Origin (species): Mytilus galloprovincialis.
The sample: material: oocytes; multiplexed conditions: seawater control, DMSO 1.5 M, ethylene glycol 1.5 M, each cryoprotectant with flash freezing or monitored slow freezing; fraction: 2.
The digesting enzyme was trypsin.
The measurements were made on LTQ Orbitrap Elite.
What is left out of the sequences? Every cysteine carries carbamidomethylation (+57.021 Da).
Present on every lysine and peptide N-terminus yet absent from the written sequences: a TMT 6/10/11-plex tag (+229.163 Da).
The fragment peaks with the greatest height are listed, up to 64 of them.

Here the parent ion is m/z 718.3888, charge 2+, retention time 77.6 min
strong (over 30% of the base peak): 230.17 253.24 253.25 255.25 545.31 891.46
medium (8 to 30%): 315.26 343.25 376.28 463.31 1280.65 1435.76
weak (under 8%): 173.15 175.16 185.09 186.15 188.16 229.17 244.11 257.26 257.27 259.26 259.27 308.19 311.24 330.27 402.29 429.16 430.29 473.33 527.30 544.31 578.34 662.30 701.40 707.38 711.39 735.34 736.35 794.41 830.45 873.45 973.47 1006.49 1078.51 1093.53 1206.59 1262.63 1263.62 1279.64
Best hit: LSDPSEDSK (secure)
Mods: only the fixed ones
Molecular formula: C55[13C]8H104N12[15N]2O23
Precursor mass error: +1.6 ppm
Share of listed intensity explained: 44%
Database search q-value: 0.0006
Organism: Mytilus galloprovincialis
Order not fixed by the main ion series: none
Labelled peaks: 230.17 is intact tag, 545.31 is b3, 891.46 is y6, 463.31 is y2, 315.26 is a1, 343.25 is b1, 376.28 is y1, 1435.76 is parent, 973.47 is b7, 1093.53 is y8, 578.34 is y3, 430.29 is b2, 707.38 is y4, 794.41 is y5, 429.16 is internal DPSE, 873.45 is y6-H2O, 402.29 is a2, 527.30 is b3-H2O, 1006.49 is y7, 711.39 is b5-H2O